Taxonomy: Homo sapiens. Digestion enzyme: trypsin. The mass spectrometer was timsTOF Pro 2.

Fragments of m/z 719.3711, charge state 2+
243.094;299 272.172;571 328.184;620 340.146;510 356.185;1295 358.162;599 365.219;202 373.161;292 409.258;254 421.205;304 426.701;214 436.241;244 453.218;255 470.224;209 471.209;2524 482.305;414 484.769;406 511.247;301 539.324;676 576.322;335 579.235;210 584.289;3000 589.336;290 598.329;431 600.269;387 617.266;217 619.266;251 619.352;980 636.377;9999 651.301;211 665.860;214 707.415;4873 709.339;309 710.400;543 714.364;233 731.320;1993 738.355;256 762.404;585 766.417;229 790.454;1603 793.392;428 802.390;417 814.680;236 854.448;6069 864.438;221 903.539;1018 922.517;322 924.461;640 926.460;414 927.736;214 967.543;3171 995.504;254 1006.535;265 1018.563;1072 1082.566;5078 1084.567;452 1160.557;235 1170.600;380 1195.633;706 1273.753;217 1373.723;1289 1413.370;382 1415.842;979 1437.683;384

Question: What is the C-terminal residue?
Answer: It is arginine (R).

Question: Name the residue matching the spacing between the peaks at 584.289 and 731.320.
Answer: A residue mass of 147.035, that of methionine (M) with oxidation, matches the observed gap of 147.031.

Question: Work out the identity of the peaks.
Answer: y2 at 272.172, y4 at 482.305, y5 at 539.324, y6 at 636.377, y7 at 707.415, y8 at 854.448, y9 at 967.543, y10 at 1082.566, y11 at 1195.633, y11++ at 598.329, b2 at 243.094, b3 at 356.185, b4 at 471.209, b5 at 584.289, b6 at 731.320, y6-NH3 at 619.352, y8-CH4SO at 790.454, y9-CH4SO at 903.539, y10-CH4SO at 1018.563, a3 at 328.184

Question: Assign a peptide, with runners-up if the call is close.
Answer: [Acetyl]-AELDLM[Oxidation]APGPLPR
Chance of being right: 0.99

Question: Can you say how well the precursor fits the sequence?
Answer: That is an error of -4.0 ppm, since the calculated m/z is 719.3740.

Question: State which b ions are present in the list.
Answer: b2, b3, b4, b5 and b6.

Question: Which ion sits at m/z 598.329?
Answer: The annotation at m/z 598.329 is y11++, which stands for the last 11 residues (LDLMAPGPLPR), charge 2+.